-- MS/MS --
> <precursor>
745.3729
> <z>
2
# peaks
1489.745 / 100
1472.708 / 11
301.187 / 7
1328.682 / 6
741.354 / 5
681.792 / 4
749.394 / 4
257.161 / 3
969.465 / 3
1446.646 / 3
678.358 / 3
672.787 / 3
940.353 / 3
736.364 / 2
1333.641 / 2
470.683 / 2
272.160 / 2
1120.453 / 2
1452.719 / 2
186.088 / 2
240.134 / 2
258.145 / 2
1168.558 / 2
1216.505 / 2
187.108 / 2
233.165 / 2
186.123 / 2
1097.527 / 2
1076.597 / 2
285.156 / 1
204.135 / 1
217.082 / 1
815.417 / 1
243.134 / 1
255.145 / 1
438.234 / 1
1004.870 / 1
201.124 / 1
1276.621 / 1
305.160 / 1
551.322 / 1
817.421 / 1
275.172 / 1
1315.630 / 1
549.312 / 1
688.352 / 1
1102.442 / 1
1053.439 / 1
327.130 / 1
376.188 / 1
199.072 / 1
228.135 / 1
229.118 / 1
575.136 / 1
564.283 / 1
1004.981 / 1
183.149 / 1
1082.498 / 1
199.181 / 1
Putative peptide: RGPSVEDVEQAFR
Conf.: very likely, 90%
Close rivals: none close
Formula: C63H100N20O22; Monoisotopic mass: 1488.7321 Da; Share of listed intensity explained: 56%; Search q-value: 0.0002; Source protein: Midasin (MDN1, Q12019); Species: Saccharomyces cerevisiae; Residues whose order the peaks leave open: P3-D7, V8-E9
Identified fragments:
749.394: y6
1276.621: y11
1333.641: y12
741.354: b7
969.465: b9
1097.527: b10
1168.558: b11
1315.630: b12
305.160: y2-NH3
736.364: precursor-H2O(2+)
1489.745: precursor

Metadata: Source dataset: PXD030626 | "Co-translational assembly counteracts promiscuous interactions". The origin of the sample is Saccharomyces cerevisiae. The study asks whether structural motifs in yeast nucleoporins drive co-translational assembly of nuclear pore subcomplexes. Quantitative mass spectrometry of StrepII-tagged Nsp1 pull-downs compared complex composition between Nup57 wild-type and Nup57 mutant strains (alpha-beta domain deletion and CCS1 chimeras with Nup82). Recorded for this sample: material: affinity pull-down eluate. The proteins underwent trypsin digestion. Instrument used: Orbitrap Fusion Lumos. These are deconvoluted peaks, so an ion of higher charge, the precursor included, can appear at its 1+ m/z.